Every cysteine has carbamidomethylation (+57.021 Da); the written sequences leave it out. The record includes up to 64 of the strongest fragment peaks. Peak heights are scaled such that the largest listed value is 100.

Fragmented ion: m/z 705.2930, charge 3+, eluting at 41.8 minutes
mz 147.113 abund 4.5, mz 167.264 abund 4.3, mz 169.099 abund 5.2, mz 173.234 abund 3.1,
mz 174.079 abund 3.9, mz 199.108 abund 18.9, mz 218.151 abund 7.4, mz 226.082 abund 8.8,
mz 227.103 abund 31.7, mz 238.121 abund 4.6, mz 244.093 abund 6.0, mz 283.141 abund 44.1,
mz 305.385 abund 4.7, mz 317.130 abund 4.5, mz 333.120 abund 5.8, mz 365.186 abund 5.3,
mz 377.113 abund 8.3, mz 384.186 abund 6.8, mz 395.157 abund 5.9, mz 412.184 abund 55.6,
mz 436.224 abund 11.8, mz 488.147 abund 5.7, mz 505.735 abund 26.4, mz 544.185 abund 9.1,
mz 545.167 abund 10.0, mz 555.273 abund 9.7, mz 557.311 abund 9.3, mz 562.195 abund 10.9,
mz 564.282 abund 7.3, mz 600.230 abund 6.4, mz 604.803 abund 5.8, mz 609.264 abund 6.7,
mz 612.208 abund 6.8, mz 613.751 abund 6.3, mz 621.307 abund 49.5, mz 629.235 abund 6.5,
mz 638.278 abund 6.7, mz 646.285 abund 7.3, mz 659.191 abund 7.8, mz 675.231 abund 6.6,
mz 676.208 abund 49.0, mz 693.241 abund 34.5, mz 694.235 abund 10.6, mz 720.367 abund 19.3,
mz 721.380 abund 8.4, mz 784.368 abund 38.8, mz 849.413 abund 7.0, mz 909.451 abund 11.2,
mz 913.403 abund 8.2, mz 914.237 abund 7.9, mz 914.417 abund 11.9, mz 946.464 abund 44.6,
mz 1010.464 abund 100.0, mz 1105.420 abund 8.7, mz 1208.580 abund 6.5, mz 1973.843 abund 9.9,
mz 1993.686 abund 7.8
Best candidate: DNM(ox)QGMPANEPEYGQAM(ox)AK (prob. 99%)
Elemental formula: C85H132N24O33S3
Calculated mass: 2112.8551 Da
Precursor mass error: +1.0 ppm
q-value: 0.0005
Residues whose order the peaks leave open: D1-M3, Q4-G5, P7-E10
Annotation: 147.113: y1, 169.099: internal PA, 199.108: internal EP-28, 218.151: y2, 226.082: internal NE-18, 227.103: internal EP, 244.093: internal NE, 283.141: internal PAN, 317.130: internal QGM, 365.186: y3, 377.113: b3, 412.184: internal PANE, 436.224: y4, 488.147: b4-17, 505.735: y9(2+), 544.185: b5-18, 545.167: b5-17, 562.195: b5, 564.282: y5, 621.307: y6, 629.235: b6-64, 638.278: internal PANEPE, 646.285: internal PEYGQA, 675.231: b6-18, 676.208: b6-17, 693.241: b6, 720.367: y7-64, 784.368: y7, 849.413: y8-64, 913.403: y8, 946.464: y9-64, 1010.464: y9

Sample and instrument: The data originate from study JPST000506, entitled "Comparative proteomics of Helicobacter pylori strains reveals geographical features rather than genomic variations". The sample: organism: Helicobacter pylori. Digestion was done with trypsin.